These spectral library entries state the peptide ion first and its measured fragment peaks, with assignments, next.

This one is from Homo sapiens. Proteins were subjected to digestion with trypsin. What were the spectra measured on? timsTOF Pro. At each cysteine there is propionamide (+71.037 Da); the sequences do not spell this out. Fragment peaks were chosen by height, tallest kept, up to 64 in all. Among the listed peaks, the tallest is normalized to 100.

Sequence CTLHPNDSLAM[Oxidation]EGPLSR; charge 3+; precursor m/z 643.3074
262.151 5 y2
348.670 5
357.159 5
371.197 4
398.216 4
404.698 4
430.714 5
438.722 10 y8(2+)
439.218 13
445.229 9
461.204 12 b8-18(2+)
461.696 12 b8-17(2+)
470.205 26 b8(2+)
472.289 29 y4
501.854 6
517.737 8 b9-18(2+)
524.269 5
526.744 13 b9(2+)
529.310 85 y5
548.264 9
553.760 10
580.570 5
616.633 5
616.925 5
623.569 5
627.293 4
640.362 4
658.352 100 y6
669.839 4 y13-64(2+)
701.839 7 y13(2+)
720.333 4
728.822 6 b13(2+)
730.365 8
735.343 4
741.386 22 y7-64
759.381 5
768.379 4
799.362 8
805.385 92 y7
812.427 18 y8-64
820.758 5
833.448 5
852.366 17 b7
859.419 5
863.926 5
876.426 63 y8
904.432 5
911.403 8 a8
921.389 19 b8-18
922.356 5
924.573 15
925.544 4
939.395 63 b8
1002.502 34
1024.492 40 a9
1034.462 14 b9-18
1052.472 21 b9
1052.509 7
1054.510 4
1106.495 4 b10-17
1123.515 52 b10
1190.517 9
1596.725 7
1863.911 70
Conf.: secure